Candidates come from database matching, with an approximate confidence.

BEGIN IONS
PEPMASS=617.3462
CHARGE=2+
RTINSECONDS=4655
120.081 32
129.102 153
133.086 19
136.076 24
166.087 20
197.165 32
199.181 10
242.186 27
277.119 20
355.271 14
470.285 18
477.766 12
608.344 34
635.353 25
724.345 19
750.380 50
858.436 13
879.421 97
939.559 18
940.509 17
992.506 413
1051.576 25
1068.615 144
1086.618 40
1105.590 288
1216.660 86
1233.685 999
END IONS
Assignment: KLLEDRLAEF (50%); KLLEDRIAEF (50%)
Measured neutral mass: 1232.678 Da
Fragment matches (top candidate):
| m/z | ion |
|---|---|
| 120.081 | imm F |
| 166.087 | y1 |
| 242.186 | b2 |
| 277.119 | y2-18 |
| 355.271 | b3 |
| 470.285 | b8(2+) |
| 608.344 | precursor-18(2+) |
| 635.353 | y5 |
| 750.380 | y6 |
| 879.421 | y7 |
| 939.559 | b8 |
| 992.506 | y8 |
| 1051.576 | b9-17 |
| 1068.615 | b9 |
| 1105.590 | y9 |
| 1233.685 | precursor |

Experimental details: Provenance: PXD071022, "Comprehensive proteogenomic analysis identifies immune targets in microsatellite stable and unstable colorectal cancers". The biological material was derived from Homo sapiens. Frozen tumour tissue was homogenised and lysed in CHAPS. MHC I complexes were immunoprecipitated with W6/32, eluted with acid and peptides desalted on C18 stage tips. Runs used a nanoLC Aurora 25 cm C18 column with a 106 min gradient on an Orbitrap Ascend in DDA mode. Recorded for this sample: material: primary tumor tissue (colon); clinical group: mucinous adenocarcinoma; extract: HLA class I peptides (W6/32 immunoprecipitation). Enzyme field: none; sample not digested. Instrument: Orbitrap Ascend.